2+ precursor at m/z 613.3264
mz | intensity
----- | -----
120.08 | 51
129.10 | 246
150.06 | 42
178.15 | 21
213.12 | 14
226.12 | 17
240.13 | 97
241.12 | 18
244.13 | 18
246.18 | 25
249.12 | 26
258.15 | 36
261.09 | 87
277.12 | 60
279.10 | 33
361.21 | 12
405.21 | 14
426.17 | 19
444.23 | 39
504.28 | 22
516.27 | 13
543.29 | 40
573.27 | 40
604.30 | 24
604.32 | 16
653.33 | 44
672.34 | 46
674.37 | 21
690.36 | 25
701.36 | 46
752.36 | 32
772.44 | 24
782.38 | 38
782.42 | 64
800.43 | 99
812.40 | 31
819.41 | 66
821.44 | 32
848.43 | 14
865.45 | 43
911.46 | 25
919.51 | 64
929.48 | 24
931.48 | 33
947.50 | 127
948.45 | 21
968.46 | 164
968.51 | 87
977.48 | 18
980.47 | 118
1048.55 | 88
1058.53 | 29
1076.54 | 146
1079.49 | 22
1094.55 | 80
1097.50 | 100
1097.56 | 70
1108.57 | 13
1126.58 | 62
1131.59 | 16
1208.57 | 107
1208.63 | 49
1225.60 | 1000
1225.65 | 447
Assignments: 246.18 [y2]; 361.21 [y3]; 674.37 [y6]; 821.44 [y7]; 968.51 [y8]; 1097.56 [y9]; 258.15 [b2]; 405.21 [b3]; 752.36 [b6]; 865.45 [b7]; 980.47 [b8]; 1108.57 [b9]; 240.13 [b2-H2O]; 241.12 [b2-NH3]; 604.32 [prec-H2O²⁺]; 1225.65 [prec]; 120.08 [F immonium]
Peptide candidates:
1. KEFFAELDKV - high
Mods: none; Formula: C58H88N12O17; Calculated mass: 1224.6390 Da; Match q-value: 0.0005; Source protein: AF4/FMR2 family member 4 (AFF4, Q9UHB7); Species: Homo sapiens
Likely co-fragmented peptide: KEWEKVFEM, 2+, precursor 613.30. Ions: 150.06 [y1]; 279.10 [y2]; 426.17 [y3]; 444.23 [b3]; 573.27 [b4]; 653.33 [y5]; 701.36 [b5]; 782.38 [y6]; 800.43 [b6]; 947.50 [b7]; 968.46 [y7]; 1076.54 [b8]; 1097.50 [y8]

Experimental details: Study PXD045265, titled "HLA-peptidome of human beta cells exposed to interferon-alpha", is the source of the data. The sample is from Homo sapiens. HLA-I immunoprecipitation with W6/32 antibody, peptides eluted in 10% acetic acid, fractionated by RP-HPLC (odd/even pools), analysed on Ultimate 3000 RSLCnano with Fusion Lumos, C18 column, DDA, label-free. The sample: strain: ECN90 beta-cell line; material: pancreatic beta cells; treatment: interferon-alpha; fraction: odd HPLC fractions pool. Prep note: protease digestion skipped.